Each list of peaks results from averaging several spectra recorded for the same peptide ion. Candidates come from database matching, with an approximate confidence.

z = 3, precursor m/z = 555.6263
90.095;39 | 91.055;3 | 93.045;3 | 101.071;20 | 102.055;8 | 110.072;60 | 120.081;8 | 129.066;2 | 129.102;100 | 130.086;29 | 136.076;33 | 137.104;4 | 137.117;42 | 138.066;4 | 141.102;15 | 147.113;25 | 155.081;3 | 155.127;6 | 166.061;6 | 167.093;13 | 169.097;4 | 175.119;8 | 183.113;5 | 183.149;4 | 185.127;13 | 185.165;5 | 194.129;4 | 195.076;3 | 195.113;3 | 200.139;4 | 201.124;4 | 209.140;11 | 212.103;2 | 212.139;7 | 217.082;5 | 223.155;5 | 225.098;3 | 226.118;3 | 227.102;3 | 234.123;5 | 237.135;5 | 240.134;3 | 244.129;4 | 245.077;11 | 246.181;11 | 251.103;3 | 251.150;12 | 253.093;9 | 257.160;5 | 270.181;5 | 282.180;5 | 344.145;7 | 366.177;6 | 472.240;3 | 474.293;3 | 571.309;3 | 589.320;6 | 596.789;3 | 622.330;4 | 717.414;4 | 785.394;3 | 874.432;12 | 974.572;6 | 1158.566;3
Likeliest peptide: (cam)-AKLHDYYKDEVVK
Reliability: low, 55%
Alternatives: AKLH(cam)DYYKDEVVK (very low, 30%); AK(cam)LHDYYKDEVVK (very low, 10%)
Species: Escherichia coli
Explained peaks, taking the likeliest candidate:
a1	101.071
imm. E	102.055
imm. H	110.072
b2-H2O(2+)	120.081
b1	129.066
y1-H2O	129.102
y1-NH3	130.086
imm. Y	136.076
y1	147.113
b2-NH3	240.134
y2	246.181
b2	257.160
internal DEV	344.145
internal LHD	366.177
internal KDEV	472.240
y4	474.293
y5-H2O	571.309
y5	589.320
b5	622.330
y6	717.414
b6	785.394
y9	1158.566

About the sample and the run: Taxonomy: Escherichia coli. Fragmentation | HCD.